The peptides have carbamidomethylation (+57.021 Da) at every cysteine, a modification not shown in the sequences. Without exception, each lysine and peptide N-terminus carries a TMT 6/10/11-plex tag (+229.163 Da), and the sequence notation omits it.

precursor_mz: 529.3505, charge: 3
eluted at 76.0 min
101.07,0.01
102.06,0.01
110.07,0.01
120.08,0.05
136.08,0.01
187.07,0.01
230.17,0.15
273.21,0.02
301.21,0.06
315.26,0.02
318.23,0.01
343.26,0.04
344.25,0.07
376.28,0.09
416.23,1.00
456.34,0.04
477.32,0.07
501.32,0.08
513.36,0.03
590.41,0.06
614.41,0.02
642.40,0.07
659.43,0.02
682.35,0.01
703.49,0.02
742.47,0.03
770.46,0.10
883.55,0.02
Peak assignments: 376.28 is y1, 477.32 is y2, 590.41 is y3, 703.49 is y4, 343.26 is b1, 456.34 is b2, 513.36 is b3, 642.40 is b4, 770.46 is b5, 883.55 is b6, 315.26 is a1, 614.41 is a4, 742.47 is a5, 101.07 is Imm-Q, 102.06 is Imm-E, 230.17 is intact tag
Call: LLGEQIILTK - 99%
Chemical formula: C68[13C]8H134N14[15N]2O19; Calculated mass: 1585.0220 Da; Share of listed intensity explained: 36%; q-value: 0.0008; Protein match: Protein PET117 homolog, mitochondrial (Pet117, P0DJF2); Protein positions: 54-63; Protein's organism: Mus musculus; Neutral mass: 1585.030 Da; Order not fixed by the main ion series: none

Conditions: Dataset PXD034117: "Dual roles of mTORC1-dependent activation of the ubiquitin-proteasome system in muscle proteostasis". The sample under study is from Mus musculus. Sample conditions: material: skeletal muscle. The proteins underwent trypsin digestion. Spectrometer: Q Exactive HF.